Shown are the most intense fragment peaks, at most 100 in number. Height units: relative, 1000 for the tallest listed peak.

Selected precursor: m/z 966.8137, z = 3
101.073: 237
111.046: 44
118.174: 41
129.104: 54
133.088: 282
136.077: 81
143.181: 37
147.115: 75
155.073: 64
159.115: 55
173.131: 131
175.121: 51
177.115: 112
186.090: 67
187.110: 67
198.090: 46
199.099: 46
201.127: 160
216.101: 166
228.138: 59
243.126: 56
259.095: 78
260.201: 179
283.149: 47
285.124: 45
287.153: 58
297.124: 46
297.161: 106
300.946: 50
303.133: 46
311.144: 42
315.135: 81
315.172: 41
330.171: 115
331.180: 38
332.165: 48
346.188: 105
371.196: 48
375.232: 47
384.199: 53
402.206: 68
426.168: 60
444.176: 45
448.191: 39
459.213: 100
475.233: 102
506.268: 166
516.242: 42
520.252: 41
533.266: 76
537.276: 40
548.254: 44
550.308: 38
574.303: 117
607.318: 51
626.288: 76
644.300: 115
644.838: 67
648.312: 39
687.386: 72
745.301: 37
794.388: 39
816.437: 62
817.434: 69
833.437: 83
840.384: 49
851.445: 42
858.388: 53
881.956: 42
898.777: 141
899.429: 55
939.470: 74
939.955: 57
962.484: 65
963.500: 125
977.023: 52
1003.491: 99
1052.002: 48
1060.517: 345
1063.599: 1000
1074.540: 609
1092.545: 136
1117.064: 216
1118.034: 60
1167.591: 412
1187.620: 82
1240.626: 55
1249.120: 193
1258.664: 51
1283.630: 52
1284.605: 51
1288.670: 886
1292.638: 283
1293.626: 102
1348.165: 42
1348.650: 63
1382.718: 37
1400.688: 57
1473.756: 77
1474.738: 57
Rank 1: VSQSYTLNQDETGSANKIESELEDLK (very strong)
Calculated mass: 2897.3778 Da
Precursor mass error: +14.3 ppm
Matched intensity: 32%
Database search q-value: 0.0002
From protein: Septation ring formation regulator EzrA (ezrA, A0A7Z8CXH2)
Protein's organism: Carnobacterium divergens
Marked peaks: 101.073 is Q immonium, 129.104 is y1-18, 136.077 is Y immonium, 147.115 is y1, 159.115 is a2, 187.110 is b2, 198.090 is int. GSA-18, 216.101 is int. GSA, 260.201 is y2, 285.124 is int. SQS-18, 297.161 is b3-18, 303.133 is int. SQS, 315.172 is b3, 375.232 is y3, 384.199 is b4-18, 402.206 is b4, 648.312 is b6-18, 817.434 is y15(2+), 833.437 is y7, 881.956 is y16(2+), 939.470 is y17(2+), 962.484 is y8, 1003.491 is y18(2+), 1052.002 is y19-17(2+), 1060.517 is y19(2+), 1117.064 is y20(2+), 1167.591 is y21(2+), 1249.120 is y22(2+), 1283.630 is y23-18(2+), 1292.638 is y23(2+), 1348.165 is y24-17(2+)
Probably mixed in: TLDEGQPVEFEIVEGNR, 2+, precursor 966.49. Ions: 175.121 is y1, 330.171 is b3, 346.188 is y3, 459.213 is b4, 475.233 is y4, 516.242 is b5, 574.303 is y5, 644.300 is b6, 687.386 is y6, 816.437 is y7, 963.500 is y8, 1092.545 is y9, 1288.670 is y11, 1473.756 is y13

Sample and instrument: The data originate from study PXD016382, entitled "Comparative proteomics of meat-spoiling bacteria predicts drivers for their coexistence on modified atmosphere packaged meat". Sample details: material: bacterial cells; medium: meat simulation medium; time: exponential growth phase. Protease for the digest: trypsin. Setup: Q Exactive HF-X, HCD.